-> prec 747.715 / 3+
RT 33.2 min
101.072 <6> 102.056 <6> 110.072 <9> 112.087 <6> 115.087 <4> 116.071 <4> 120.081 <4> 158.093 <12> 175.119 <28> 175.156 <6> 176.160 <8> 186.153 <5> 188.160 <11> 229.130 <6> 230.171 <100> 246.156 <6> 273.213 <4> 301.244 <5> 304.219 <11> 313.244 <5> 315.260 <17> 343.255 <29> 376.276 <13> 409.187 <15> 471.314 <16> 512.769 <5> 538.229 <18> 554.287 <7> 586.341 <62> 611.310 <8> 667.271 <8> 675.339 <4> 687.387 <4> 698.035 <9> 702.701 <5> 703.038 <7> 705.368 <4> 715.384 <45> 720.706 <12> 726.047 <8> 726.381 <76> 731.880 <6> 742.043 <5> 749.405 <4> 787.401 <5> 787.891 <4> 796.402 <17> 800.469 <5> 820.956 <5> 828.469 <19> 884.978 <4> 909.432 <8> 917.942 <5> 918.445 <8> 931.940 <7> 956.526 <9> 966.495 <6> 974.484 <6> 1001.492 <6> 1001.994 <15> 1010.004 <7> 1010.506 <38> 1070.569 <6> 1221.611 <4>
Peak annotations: immonium Q = 101.072; immonium E = 102.056; immonium R-NH3 = 112.087; y1-NH3 = 158.093; y1 = 175.119; y2-NH3 = 229.130; intact tag = 230.171; y2 = 246.156; a1 = 315.260; b1 = 343.255; y3 = 409.187; b2 = 471.314; y6^2+ = 512.769; y4 = 538.229; b3 = 586.341; y5 = 667.271; a4 = 687.387; b4 = 715.384; precursor-CH4SO^3+ = 726.381; precursor-NH3^3+ = 742.043; a5 = 800.469; b5 = 828.469; b6 = 956.526; b7 = 1070.569; y8-CH4SO = 1221.611
Top hit: [TMT6plex]-LQDEIQNM[Oxidation]K[TMT6plex]EEM[Dioxidation]AR
Certainty: 90%
Mods: a TMT 6/10/11-plex tag on the N-terminus, oxidation on M8, a TMT 6/10/11-plex tag on K9 and dioxidation on M12; Molecular formula: C86[13C]8H159N23[15N]2O33S2; Organism: Mus musculus; Observed mass: 2240.123 Da

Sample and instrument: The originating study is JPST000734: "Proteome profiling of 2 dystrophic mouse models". Material from Mus musculus was analysed. The sample: strain: C57BL/6 background; material: tibialis anterior muscle; health: mixed: healthy and Duchenne muscular dystrophy models; multiplexed genotypes: wild type, mdx, mdx52 (3 mice each); fraction: IEF fraction 42. For digestion, trypsin was used. Tandem mass spectra were obtained on Q Exactive by means of HCD fragmentation.